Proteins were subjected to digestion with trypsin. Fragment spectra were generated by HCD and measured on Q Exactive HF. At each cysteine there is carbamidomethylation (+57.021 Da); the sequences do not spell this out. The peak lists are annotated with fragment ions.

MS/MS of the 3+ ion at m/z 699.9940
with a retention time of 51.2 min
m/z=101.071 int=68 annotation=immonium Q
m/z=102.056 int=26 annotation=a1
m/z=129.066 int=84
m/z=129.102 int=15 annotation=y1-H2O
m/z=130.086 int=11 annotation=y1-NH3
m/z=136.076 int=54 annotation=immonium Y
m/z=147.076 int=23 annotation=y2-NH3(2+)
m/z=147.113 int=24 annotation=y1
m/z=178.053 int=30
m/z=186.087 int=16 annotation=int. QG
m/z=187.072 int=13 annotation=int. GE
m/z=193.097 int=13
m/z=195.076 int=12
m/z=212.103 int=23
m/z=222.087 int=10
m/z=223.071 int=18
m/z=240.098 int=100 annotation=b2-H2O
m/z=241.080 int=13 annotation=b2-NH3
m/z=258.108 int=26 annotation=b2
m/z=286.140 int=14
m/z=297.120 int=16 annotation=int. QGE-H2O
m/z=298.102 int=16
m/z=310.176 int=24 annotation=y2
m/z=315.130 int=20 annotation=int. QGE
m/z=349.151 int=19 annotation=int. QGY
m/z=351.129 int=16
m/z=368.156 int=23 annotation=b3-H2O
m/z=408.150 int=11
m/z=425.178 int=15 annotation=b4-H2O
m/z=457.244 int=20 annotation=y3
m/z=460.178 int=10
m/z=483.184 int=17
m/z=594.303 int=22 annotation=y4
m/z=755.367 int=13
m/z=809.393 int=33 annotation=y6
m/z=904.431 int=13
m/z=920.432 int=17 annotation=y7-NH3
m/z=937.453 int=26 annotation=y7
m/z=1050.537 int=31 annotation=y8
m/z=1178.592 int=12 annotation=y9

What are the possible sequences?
{"EQQGEQGYQLQSQHFYK": "99%"}

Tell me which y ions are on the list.
y1, y2, y3, y4, y6, y7, y8 and y9.

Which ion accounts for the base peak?
m/z 240.098 represents b2-H2O, namely the first 2 residues (EQ), charge 1+ after loss of water.

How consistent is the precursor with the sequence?
Computed m/z 699.9923, giving +2.4 ppm error.

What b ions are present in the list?
b2.